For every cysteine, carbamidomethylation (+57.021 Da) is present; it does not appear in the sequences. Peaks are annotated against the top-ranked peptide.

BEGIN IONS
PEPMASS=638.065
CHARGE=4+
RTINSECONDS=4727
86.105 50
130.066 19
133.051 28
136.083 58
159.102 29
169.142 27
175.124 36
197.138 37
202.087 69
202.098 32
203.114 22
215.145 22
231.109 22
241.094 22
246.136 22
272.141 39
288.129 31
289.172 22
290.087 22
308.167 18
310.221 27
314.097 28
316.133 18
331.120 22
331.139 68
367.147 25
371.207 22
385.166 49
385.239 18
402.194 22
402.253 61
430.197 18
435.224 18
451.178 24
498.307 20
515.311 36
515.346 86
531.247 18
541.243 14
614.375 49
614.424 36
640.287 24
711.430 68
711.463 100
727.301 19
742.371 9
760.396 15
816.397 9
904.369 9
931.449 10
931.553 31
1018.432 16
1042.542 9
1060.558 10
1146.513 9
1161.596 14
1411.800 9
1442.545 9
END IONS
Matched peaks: {"175.124": "y1+", "202.087": "b2+", "272.141": "y2-NH3+", "288.129": "int TEG", "289.172": "y2+", "310.221": "int PVL", "314.097": "b3-NH3+", "331.120": "b3+", "385.239": "y3-NH3+", "402.194": "int CLQ", "402.253": "y3+", "430.197": "b4+", "498.307": "y4-NH3+", "515.346": "y4+", "614.375": "y5+", "711.463": "y6+", "727.301": "b6-H2O+", "931.553": "y8+", "1018.432": "b8+", "1042.542": "y9-H2O+", "1060.558": "y9+", "1146.513": "b9+", "1161.596": "y10+"}
Putative IDs:
- SNEVWECLQEITEGYPVLLNR (firm, 99%)
Modifications: only the fixed ones
Molecular formula: C112H173N29O37S
Calculated mass: 2548.2268 Da
Matched intensity: 45%
Bond coverage: 14 of 20
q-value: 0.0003
Species: Helicobacter pylori
Observed mass: 2548.231 Da
Order not fixed by the main ion series: S1-N2, W5-L8, E10-I11, G14-Y15

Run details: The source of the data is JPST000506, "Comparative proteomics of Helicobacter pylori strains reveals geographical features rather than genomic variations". Proteolysis was carried out with trypsin.